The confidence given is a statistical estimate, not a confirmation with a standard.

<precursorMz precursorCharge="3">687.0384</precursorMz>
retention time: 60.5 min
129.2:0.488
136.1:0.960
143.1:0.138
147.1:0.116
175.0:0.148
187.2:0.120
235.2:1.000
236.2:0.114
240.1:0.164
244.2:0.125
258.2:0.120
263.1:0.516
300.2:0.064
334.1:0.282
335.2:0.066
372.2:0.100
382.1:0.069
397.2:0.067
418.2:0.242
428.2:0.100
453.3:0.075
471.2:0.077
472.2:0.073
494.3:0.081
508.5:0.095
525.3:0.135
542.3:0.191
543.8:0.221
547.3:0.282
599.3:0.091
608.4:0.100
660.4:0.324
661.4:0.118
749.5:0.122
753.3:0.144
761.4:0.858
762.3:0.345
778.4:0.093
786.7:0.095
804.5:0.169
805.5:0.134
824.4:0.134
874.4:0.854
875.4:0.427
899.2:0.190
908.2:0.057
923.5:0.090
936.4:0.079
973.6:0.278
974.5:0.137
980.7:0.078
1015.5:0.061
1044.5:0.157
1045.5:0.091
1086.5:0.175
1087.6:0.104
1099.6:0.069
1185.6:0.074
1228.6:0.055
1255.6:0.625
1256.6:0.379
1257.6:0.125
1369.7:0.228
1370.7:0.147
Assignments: [(175.0, "y1 +R"), (418.2, "y3 +GW"), (547.3, "y4 +E"), (660.4, "y5 +L"), (761.4, "y6 +T"), (874.4, "y7 +I"), (973.6, "y8 +V"), (1044.5, "y9 +A"), (1255.6, "y11 +PN"), (1369.7, "y12 +N"), (749.5, "y13^2+ +K"), (899.2, "y16^2+ +AVE"), (980.7, "y17^2+ +Y"), (263.1, "b2 +VY"), (334.1, "b3 +A"), (804.5, "b7"), (1015.5, "b9 +PN"), (508.5, "b9^2+"), (1086.5, "b10 +A"), (543.8, "b10^2+"), (1185.6, "b11 +V"), (235.2, "a2"), (136.1, "immonium Y"), (661.4, "y5 M+1"), (762.3, "y6 M+1"), (875.4, "y7 M+1"), (974.5, "y8 M+1"), (1045.5, "y9 M+1"), (1087.6, "b10 M+1"), (1256.6, "y11 M+1"), (1370.7, "y12 M+1")]
Match: VYAVEKNPNAVITLEGWR [0.99]
Formula: C94H147N25O27
Error: +1.7 ppm
Order taken from the database: V4-E5, P8-N9, G16-W17

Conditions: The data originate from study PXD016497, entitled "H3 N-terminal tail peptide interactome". The sample originates from Xenopus laevis. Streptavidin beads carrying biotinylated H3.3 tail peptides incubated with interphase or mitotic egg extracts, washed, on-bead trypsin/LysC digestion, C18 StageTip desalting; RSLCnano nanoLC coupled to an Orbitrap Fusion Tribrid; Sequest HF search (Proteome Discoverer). Sample conditions: material: egg extract; extract: biotinylated H3.3 N-terminal tail peptide pull-down, streptavidin beads. Proteolysis: trypsin. Acquired with HCD fragmentation. Fragment masses are of low resolution, good to about 0.5 m/z.